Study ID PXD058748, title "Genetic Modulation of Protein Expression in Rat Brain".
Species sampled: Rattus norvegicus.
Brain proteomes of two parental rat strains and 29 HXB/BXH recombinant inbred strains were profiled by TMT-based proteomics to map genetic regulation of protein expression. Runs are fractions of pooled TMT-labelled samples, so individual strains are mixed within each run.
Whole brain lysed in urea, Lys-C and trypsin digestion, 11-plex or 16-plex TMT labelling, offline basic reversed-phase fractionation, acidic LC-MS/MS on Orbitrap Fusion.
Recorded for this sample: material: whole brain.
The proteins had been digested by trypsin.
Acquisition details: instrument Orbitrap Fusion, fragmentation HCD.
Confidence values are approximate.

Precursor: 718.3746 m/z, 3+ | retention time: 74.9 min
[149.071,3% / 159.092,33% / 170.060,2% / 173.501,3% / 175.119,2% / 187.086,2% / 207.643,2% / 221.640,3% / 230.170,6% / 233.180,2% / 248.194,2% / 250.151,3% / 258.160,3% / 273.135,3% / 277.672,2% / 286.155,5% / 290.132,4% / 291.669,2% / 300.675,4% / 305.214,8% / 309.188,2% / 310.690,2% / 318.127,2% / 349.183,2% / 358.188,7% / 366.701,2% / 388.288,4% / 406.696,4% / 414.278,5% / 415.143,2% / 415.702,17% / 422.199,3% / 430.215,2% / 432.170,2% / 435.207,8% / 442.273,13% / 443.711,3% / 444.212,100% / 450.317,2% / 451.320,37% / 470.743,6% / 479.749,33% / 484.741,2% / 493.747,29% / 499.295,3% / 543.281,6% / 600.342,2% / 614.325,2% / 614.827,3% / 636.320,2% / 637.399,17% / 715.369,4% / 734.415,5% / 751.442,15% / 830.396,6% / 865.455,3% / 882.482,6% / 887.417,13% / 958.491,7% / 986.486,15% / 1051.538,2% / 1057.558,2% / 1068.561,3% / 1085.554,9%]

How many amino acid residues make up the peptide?
13 residues.

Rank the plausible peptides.
[TMTpro]-HGTDDGVVWMNWK[TMTpro]
Probability: 99%

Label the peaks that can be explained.
y1 = 451.320, y2 = 637.399, y3 = 751.442, y4 = 882.482, y5 = 1068.561, b1 = 442.273, b1(2+) = 221.640, b2 = 499.295, b2(2+) = 250.151, b3 = 600.342, b3(2+) = 300.675, b4 = 715.369, b4(2+) = 358.188, b5 = 830.396, b5(2+) = 415.702, b6 = 887.417, b6(2+) = 444.212, b7 = 986.486, b7(2+) = 493.747, b8 = 1085.554, b8(2+) = 543.281, b9(2+) = 636.320, y2-NH3(2+) = 310.690, y3-NH3 = 734.415, y4-NH3 = 865.455, y5-NH3 = 1051.538, b3-H2O(2+) = 291.669, b4-H2O(2+) = 349.183, b5-H2O(2+) = 406.696, b6-H2O(2+) = 435.207, b7-H2O(2+) = 484.741, a1 = 414.278, a7 = 958.491, a8 = 1057.558, int(VW-CO) = 258.160, int(VW) = 286.155, int(WM-CO) = 290.132, int(WM) = 318.127, int(WMN) = 432.170, imm W = 159.092, whole tag = 305.214

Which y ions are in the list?
y1, y2, y3, y4 and y5.